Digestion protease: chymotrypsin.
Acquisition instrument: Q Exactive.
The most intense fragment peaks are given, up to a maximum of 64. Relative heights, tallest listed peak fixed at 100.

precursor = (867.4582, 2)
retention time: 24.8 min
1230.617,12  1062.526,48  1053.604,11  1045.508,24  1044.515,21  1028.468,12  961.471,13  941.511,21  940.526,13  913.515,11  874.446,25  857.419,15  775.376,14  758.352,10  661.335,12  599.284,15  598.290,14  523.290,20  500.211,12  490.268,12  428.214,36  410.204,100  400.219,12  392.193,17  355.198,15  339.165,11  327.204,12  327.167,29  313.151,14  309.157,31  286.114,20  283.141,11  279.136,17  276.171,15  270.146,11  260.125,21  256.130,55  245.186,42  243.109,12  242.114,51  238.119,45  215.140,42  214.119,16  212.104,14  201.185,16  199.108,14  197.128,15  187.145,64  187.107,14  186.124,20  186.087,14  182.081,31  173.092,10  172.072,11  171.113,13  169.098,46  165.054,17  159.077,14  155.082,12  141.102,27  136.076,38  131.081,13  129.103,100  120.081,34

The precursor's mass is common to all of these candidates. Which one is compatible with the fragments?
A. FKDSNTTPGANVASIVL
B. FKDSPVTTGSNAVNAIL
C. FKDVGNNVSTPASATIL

(C)

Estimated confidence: confident
Assignments:
1062.526 b10
245.186 y2
120.081 immonium F
874.446 b8
1045.508 b10-NH3
1044.515 b10-H2O
857.419 b8-NH3
276.171 b2
775.376 b7
961.471 b9
490.268 b4
1230.617 b12
661.335 b6
758.352 b7-NH3